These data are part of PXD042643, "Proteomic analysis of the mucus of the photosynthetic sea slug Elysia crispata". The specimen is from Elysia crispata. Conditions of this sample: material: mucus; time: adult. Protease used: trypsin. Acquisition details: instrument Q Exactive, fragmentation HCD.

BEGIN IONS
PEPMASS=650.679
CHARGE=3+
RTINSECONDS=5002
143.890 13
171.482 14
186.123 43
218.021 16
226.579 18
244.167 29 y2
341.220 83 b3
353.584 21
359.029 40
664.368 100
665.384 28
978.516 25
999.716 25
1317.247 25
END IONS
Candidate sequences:
1. QLVKPEQFITFTC[Carbamidomethyl]NPK 0.60